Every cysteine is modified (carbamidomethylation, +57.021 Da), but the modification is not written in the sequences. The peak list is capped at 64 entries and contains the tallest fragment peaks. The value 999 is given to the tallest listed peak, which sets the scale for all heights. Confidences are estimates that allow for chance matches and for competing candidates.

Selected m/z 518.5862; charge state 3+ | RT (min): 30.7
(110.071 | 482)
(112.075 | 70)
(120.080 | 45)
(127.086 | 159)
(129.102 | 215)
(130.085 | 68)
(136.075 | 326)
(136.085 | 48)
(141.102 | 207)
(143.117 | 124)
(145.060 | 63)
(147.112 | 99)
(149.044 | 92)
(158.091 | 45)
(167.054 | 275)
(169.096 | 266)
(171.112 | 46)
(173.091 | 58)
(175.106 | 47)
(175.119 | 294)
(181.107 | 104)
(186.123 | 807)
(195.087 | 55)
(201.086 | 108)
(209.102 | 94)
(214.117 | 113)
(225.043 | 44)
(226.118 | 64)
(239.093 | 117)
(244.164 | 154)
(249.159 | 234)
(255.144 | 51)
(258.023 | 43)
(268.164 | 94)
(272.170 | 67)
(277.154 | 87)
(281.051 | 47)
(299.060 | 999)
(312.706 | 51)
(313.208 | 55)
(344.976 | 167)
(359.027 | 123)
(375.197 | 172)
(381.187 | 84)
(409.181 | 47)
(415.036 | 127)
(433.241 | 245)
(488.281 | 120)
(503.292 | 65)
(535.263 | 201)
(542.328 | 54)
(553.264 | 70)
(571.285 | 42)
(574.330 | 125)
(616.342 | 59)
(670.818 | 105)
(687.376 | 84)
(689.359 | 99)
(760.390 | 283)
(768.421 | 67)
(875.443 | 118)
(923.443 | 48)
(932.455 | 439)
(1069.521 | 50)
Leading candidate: NVAEAHGGMAQLAER
P(correct): 0.99
Mods: none; Precursor error: -3.1 ppm; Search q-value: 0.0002; Source protein: Addiction module antidote protein (NITMOv2_0923, A0A0K2G9T5); Measured neutral mass: 1552.737 Da; Residues the ladder does not order: N1-V2, A3-A5, G8-M9, A13-E14
Labelled peaks:
y1	175.119
y3	375.197
y4	488.281
y5	616.342
y6	687.376
y8	875.443
y9	932.455
y10	1069.521
y10++	535.263
y13++	670.818
b2	214.117
y1-NH3	158.091
a2	186.123
internal-AEAH	409.181
imm. H	110.071
Likely co-fragmented peptide: LYADAAASVR/2 at m/z 518.77, with b2 277.154, y5 503.292, y6 574.330, y7 689.359, y8 760.390

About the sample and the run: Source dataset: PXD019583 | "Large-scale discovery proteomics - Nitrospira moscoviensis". This one is from Nitrospira moscoviensis. Deep discovery proteomics of the nitrite-oxidizing bacterium Nitrospira moscoviensis grown on nitrite in a membrane bioreactor, to confirm expression of a genome-scale metabolic model. A soluble/whole-cell protein digest was split into 8 high pH reversed-phase fractions, and a membrane protein fraction was digested with five protease schemes; each was injected in duplicate. Digestion enzyme: trypsin. The mass spectrometer used for acquisition was Q Exactive.